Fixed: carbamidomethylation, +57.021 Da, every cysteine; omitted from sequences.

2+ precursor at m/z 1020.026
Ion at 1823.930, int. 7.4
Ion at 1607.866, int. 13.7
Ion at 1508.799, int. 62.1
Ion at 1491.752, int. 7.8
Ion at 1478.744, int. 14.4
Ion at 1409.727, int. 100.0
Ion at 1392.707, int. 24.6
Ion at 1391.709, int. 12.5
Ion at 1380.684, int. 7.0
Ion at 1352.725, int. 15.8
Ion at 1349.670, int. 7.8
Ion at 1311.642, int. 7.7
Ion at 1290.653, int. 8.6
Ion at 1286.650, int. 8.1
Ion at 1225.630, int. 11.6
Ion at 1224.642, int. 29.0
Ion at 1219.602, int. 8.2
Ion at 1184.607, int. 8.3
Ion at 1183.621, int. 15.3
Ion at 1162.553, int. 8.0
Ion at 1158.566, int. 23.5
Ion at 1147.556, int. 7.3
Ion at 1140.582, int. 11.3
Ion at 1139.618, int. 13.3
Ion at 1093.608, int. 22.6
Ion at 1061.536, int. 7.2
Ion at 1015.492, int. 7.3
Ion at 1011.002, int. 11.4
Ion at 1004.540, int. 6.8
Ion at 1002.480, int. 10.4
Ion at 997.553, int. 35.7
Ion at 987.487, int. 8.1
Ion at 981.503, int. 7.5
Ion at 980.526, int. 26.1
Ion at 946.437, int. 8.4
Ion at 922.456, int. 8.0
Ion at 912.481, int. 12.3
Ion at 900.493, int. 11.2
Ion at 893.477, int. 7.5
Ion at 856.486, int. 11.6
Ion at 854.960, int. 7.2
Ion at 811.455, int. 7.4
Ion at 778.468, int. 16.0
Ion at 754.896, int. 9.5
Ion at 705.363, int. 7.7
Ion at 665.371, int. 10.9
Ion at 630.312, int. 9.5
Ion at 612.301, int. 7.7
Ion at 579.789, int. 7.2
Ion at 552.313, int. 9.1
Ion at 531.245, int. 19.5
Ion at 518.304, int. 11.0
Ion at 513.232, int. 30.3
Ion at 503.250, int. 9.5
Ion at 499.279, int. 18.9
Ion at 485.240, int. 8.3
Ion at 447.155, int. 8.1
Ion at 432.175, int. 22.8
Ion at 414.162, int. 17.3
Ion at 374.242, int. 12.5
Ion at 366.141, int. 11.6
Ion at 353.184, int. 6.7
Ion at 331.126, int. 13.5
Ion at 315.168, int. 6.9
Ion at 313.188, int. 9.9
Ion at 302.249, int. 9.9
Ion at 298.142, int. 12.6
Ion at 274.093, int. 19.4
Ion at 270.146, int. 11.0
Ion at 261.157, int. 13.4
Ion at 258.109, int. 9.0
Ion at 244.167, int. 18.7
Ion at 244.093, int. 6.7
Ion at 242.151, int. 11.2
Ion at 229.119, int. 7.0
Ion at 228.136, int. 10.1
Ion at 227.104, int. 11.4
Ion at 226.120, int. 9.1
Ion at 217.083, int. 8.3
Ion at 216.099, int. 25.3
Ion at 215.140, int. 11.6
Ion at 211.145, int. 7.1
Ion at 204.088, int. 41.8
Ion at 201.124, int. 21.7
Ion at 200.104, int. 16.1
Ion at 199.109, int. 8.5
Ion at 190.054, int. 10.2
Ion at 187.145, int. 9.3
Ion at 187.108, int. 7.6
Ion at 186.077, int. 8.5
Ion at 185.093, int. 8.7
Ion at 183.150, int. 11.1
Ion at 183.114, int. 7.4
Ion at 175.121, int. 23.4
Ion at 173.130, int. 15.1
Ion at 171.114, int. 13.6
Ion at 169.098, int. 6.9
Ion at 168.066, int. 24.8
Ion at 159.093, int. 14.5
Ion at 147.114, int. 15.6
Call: SQDTVVGQMLSDLFTNRK [0.99]
Modifications: none; Elemental formula: C86H143N25O30S; Share of listed intensity explained: 47%; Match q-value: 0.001; Precursor neutral mass: 2038.037 Da; Termini: one end was not made by the enzyme; Order taken from the database: S1-Q2, T15-R17
Ion assignments:
  147.114 y1
  518.304 y4
  665.371 y5
  778.468 y6
  893.477 y7
  980.526 y8
  1093.608 y9
  1224.642 y10
  1352.725 y11
  1409.727 y12
  705.363 y12(2+)
  1508.799 y13
  754.896 y13(2+)
  1607.866 y14
  854.960 y15(2+)
  1823.930 y16
  912.481 y16(2+)
  216.099 b2
  331.126 b3
  432.175 b4
  531.245 b5
  630.312 b6
  946.437 b9
  1391.709 y12-H2O
  1392.707 y12-NH3
  1491.752 y13-NH3
  414.162 b4-H2O
  513.232 b5-H2O
  612.301 b6-H2O
  503.250 a5
  1011.002 prec-H2O(2+)
  173.130 int TV-CO
  183.114 int TV-H2O
  201.124 int TV
  217.083 int DT
  229.119 int DL
  244.093 int QD

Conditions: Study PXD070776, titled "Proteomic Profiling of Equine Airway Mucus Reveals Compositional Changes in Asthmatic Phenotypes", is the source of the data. Origin (species): Equus caballus. Experimental condition: material: airway mucus from bronchoalveolar lavage fluid; extract: Alcian Blue precipitated mucus pellet, FASP tryptic digest. Enzyme: trypsin. Data were collected with HCD fragmentation on Q Exactive HF.